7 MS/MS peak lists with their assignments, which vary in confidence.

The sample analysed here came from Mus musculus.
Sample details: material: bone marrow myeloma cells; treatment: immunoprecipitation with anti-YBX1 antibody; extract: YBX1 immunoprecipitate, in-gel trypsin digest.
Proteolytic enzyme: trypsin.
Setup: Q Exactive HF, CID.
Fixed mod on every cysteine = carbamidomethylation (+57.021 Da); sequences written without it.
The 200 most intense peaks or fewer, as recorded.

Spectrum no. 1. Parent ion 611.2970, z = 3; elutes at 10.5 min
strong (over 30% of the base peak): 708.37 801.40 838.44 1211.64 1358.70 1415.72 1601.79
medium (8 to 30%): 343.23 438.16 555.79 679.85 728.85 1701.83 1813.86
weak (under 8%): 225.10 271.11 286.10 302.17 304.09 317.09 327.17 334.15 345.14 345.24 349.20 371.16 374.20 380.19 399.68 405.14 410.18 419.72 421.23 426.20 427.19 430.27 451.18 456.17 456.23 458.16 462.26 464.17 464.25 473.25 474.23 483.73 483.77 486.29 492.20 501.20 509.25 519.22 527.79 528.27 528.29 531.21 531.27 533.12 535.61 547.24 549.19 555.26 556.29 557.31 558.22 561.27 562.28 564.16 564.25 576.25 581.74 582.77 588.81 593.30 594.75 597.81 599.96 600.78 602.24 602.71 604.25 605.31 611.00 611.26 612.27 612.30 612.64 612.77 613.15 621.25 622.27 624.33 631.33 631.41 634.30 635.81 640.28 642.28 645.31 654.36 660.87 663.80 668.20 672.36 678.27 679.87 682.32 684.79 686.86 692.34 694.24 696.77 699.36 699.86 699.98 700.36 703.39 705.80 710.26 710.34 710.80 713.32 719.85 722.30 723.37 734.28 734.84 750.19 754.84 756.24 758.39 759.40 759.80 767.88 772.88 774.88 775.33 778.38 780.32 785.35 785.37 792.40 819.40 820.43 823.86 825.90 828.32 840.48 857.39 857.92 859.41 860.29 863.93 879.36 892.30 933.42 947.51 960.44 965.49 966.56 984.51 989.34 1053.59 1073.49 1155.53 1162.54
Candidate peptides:
#1 ETGEGFTGSKPSSHSPVK, probability 0.99
Mods: none
Formula: C78H122N22O29
Matched intensity: 48%
Peak annotations: 225.10 [int(SH)]; 343.23 [y3+]; 419.72 [y8++]; 430.27 [y4+]; 456.17 [b5-H2O+]; 483.77 [y9++]; 555.79 [y11++]; 556.29 [y11++ isotope]; 597.81 [y12-NH3++]; 621.25 [b6+]; 654.36 [y6+]; 679.85 [y13++]; 699.36 [y14-H2O++]; 699.86 [y14-H2O++ isotope]; 700.36 [y14-H2O++ 2nd isotope]; 708.37 [y14++]; 722.30 [b7+]; 723.37 [y7-H2O+]; 772.88 [y15++]; 785.35 [b16-NH3++]; 792.40 [y16-H2O++]; 801.40 [y16++]; 820.43 [y8-H2O+]; 838.44 [y8+]; 1073.49 [b11-H2O+]; 1211.64 [y12+]; 1358.70 [y13+]; 1415.72 [y14+]; 1601.79 [y16+]

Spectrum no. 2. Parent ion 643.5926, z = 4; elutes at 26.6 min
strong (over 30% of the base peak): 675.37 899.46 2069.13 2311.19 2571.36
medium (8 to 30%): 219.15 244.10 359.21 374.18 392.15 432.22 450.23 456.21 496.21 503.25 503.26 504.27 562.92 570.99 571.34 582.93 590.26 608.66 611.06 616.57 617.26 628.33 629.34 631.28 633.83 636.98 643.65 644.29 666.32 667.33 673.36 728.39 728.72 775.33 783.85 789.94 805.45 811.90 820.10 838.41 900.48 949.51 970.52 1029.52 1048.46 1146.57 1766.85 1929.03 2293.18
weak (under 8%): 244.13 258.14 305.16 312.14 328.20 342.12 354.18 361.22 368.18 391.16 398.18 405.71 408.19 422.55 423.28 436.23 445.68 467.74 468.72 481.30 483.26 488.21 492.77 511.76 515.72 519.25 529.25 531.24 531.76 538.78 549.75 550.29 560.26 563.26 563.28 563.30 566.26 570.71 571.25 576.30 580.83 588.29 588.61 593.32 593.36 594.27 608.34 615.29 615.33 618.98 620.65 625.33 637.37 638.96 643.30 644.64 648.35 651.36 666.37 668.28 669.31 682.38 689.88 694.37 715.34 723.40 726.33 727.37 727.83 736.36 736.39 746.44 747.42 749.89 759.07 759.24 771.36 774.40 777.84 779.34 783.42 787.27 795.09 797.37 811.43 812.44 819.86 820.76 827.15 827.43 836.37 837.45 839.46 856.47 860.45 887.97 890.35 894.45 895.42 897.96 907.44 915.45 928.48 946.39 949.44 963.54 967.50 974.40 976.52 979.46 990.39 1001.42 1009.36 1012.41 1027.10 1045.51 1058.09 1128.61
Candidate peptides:
#1 IFQDKFDVSLLHTKPEVAAQER, probability 0.99
Mods: none
Formula: C116H183N31O35
Matched intensity: 27%
Peak annotations: 361.22 [a3+]; 391.16 [int(FQD)]; 422.55 [y11+++]; 432.22 [y3+]; 450.23 [y8++]; 503.26 [y4+]; 531.76 [b9-H2O++]; 673.36 [y6+]; 689.88 [y12++]; 728.39 [y19+++]; 728.72 [y19+++ isotope]; 789.94 [y14++]; 820.10 [y21+++]; 839.46 [y15++]; 887.97 [y16-H2O++]; 894.45 [b7+]; 899.46 [y8+]; 970.52 [y17++]; 1128.61 [y10+]; 2069.13 [b18+]; 2293.18 [y20-H2O+]; 2311.19 [y20+]; 2571.36 [precursor+]

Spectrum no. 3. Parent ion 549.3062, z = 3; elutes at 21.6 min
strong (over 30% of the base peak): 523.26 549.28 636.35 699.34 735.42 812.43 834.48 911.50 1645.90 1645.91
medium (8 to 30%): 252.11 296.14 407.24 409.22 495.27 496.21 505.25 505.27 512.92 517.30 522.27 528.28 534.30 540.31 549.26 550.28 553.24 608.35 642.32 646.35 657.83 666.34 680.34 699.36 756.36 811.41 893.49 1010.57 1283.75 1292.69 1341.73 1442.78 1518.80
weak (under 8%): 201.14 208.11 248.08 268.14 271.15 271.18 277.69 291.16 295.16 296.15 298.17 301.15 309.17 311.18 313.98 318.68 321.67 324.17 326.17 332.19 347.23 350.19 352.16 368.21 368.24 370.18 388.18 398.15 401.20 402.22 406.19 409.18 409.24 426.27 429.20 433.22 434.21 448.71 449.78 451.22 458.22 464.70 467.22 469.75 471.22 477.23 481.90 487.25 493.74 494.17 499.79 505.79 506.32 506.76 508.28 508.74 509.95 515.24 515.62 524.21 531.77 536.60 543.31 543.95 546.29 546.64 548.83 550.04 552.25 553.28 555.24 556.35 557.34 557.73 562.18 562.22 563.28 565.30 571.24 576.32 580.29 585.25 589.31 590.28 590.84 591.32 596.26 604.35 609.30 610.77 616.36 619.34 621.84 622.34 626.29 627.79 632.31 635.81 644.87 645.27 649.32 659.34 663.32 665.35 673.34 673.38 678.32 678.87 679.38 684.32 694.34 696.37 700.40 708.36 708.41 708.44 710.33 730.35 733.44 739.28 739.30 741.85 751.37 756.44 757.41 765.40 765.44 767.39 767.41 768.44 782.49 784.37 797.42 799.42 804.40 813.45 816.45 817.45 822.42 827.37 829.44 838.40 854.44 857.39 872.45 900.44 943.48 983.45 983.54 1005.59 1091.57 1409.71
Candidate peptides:
#1 VNGVLM[Oxidation]ALPVYLAGGR, probability 0.35
#2 VNGVLM[Oxidation]ALPVLYAGGR, probability 0.15
These differ by one swap of neighbours.
Peak annotations (top candidate): 271.15 [b3+]; 318.68 [y6++]; 368.21 [y7++]; 543.31 [precursor-H2O+++]; 636.35 [y6+]; 735.42 [y7+]; 765.40 [y15-NH3++]; 797.42 [b8-NH3+]; 893.49 [b9-H2O+]; 911.50 [b9+]; 1010.57 [b10+]; 1645.91 [precursor+]

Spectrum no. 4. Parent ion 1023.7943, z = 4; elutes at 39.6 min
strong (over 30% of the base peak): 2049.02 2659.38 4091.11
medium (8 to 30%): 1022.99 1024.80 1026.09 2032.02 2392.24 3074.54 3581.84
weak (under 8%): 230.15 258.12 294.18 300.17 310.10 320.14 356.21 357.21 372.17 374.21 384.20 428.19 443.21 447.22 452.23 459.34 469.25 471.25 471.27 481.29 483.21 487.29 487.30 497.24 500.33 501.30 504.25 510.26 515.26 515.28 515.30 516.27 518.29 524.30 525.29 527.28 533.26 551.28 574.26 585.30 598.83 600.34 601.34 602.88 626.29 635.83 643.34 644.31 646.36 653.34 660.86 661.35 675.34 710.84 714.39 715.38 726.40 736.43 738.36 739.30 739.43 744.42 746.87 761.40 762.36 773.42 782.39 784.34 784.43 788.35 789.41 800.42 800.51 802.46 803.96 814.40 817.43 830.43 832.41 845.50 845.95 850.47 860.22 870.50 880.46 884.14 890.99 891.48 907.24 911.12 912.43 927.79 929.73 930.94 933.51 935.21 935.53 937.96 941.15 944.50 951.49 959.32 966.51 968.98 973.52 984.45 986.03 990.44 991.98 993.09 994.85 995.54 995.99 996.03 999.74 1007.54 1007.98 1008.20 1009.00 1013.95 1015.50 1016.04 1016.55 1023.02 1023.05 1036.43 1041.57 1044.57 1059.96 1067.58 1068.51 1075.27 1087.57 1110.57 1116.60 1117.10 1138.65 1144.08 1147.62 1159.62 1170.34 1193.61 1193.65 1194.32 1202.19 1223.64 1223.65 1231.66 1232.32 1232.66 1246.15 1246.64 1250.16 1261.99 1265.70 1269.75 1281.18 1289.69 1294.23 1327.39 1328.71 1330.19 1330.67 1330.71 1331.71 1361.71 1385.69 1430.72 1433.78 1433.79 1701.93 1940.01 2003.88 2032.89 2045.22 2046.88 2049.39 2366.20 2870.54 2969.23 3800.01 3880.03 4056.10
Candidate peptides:
#1 ITWLAESTHALPIPAVCVTYEHLITKPVLGKDEDFK, probability 0.90
Mods: only the fixed ones
Formula: C189H295N45O54S
Matched intensity: 12%
Peak annotations: 294.18 [y2+]; 660.86 [b12++]; 661.35 [b12++ isotope]; 714.39 [b6+]; 736.43 [y13-H2O++]; 870.50 [y15++]; 951.49 [y8+]; 1007.54 [y17-H2O++]; 1110.57 [b10+]; 1116.60 [y19++]; 1117.10 [y19++ isotope]; 1147.62 [y10+]; 1193.61 [y32+++]; 1223.64 [b11+]; 1246.15 [y21++]; 1246.64 [y21++ isotope]; 1330.19 [y23++]; 1433.78 [b13+]; 2392.24 [y20+]; 2659.38 [y23+]

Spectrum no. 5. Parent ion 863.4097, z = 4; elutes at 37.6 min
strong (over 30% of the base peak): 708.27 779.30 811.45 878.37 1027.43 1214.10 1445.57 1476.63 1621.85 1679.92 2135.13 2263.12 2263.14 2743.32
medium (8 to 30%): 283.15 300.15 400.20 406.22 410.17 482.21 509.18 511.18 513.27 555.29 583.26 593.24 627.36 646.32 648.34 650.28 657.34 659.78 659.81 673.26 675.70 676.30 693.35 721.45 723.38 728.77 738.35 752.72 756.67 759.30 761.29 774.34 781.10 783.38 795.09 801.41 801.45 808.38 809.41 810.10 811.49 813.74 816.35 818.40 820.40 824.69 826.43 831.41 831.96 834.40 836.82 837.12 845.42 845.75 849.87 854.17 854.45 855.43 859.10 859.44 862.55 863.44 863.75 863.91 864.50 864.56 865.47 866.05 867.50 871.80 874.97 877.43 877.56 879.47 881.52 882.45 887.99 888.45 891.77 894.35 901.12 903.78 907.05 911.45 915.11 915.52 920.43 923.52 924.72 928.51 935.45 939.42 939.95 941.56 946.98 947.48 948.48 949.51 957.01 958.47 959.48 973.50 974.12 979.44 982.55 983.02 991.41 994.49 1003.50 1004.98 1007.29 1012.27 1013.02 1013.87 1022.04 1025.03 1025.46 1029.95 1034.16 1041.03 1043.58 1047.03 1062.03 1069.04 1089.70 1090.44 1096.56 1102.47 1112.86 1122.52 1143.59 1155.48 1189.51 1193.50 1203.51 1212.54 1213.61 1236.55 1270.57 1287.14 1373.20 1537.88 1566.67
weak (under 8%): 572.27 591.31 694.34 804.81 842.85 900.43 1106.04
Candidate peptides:
#1 LYSEEKPQEAVPHLEAALQEYFVADEECR, probability 0.90
Mods: only the fixed ones
Formula: C152H228N38O52S
Matched intensity: 21%
Peak annotations: 593.24 [y4+]; 650.28 [y10-H2O++]; 708.27 [y5+]; 761.29 [y6-H2O+]; 779.30 [y6+]; 809.41 [b21+++]; 878.37 [y7+]; 911.45 [b16++]; 915.11 [b24+++]; 946.98 [b17++]; 947.48 [b17++ isotope]; 958.47 [b8-NH3+]; 1003.50 [b18++]; 1025.46 [y8+]; 1213.61 [b21++]; 1214.10 [b21++ isotope]; 1287.14 [b22++]; 1621.85 [b14+]; 2263.12 [b20+]

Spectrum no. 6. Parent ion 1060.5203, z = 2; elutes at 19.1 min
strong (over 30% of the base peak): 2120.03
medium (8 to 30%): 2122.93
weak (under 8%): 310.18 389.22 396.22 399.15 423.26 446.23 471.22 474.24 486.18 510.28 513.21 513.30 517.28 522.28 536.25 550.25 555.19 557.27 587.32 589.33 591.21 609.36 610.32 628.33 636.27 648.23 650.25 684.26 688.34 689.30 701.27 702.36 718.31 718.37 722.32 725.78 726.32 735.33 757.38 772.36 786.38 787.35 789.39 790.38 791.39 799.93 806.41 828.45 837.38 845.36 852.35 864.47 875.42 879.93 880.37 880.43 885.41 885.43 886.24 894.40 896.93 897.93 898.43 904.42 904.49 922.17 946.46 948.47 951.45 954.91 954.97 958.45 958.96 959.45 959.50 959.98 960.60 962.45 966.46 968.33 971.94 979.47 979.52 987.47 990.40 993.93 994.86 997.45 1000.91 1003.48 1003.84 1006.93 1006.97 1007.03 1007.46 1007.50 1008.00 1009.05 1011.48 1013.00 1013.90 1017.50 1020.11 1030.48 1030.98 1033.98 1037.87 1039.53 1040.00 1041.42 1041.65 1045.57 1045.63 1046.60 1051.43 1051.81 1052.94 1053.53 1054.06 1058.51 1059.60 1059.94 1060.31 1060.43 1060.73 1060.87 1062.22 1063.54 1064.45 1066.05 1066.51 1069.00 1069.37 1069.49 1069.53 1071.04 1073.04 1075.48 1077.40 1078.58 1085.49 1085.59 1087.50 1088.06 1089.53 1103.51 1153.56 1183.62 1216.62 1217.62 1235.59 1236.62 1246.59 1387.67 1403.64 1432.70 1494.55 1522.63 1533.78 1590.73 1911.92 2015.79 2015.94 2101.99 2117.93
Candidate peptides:
#1 VEVGKDQEFAIDTNGAGGQGK, probability 0.60
Peak annotations: 310.18 [b3-H2O+]; 389.22 [y4+]; 446.23 [y5+]; 513.30 [b5+]; 517.28 [y6+]; 536.25 [y12-NH3++]; 557.27 [y7-NH3+]; 610.32 [b6-H2O+]; 628.33 [b6+]; 688.34 [y8+]; 772.36 [y9-NH3+]; 789.39 [y9+]; 885.43 [b8+]; 896.93 [y18++]; 904.42 [y10+]; 946.46 [y19++]; 987.47 [b20++]; 1017.50 [y11+]; 1216.62 [b11+]; 1217.62 [b11+ isotope]; 1235.59 [y13+]; 1432.70 [b13+]; 1590.73 [y16-NH3+]; 2120.03 [precursor+]

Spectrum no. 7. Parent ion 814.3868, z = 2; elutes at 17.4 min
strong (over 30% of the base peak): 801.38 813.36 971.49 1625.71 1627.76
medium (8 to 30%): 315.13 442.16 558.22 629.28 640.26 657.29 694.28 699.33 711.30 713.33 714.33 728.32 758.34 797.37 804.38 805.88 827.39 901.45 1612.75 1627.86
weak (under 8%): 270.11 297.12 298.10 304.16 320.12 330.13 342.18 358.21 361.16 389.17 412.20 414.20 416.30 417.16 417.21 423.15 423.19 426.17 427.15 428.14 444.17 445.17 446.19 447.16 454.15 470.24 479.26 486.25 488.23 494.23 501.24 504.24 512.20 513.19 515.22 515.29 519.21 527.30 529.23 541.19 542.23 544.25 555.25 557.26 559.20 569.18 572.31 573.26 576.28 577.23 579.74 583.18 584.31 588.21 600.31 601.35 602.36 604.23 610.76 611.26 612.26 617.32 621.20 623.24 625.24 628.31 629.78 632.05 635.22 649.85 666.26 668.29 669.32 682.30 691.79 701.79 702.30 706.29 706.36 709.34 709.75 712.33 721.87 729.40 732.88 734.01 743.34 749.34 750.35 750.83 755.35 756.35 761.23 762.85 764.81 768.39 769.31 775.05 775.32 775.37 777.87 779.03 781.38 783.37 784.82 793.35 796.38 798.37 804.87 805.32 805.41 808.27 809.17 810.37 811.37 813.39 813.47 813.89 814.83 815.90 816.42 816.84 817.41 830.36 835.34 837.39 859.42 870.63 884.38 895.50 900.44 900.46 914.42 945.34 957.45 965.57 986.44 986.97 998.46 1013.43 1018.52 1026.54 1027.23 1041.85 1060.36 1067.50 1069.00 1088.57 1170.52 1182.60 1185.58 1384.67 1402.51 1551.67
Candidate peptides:
#1 QDAENVAVPEAAEER, probability 0.99
Mods: none
Formula: C66H106N20O28
Matched intensity: 36%
Peak annotations: 297.12 [b3-H2O+]; 298.10 [b3-NH3+]; 304.16 [y2+]; 315.13 [b3+]; 414.20 [int(AENV)]; 426.17 [b4-H2O+]; 427.15 [b4-NH3+]; 444.17 [b4+]; 486.25 [y9++]; 504.24 [y4+]; 541.19 [b5-NH3+]; 557.26 [y5-H2O+]; 558.22 [b5+]; 629.28 [a6+]; 640.26 [b6-NH3+]; 657.29 [b6+]; 711.30 [b7-NH3+]; 728.32 [b7+]; 750.35 [y14++]; 783.37 [y7-H2O+]; 801.38 [y7+]; 810.37 [b8-NH3+]; 811.37 [b8-NH3+ isotope]; 827.39 [b8+]; 900.44 [y8+]; 971.49 [y9+]; 1384.67 [y13+]; 1627.76 [precursor+]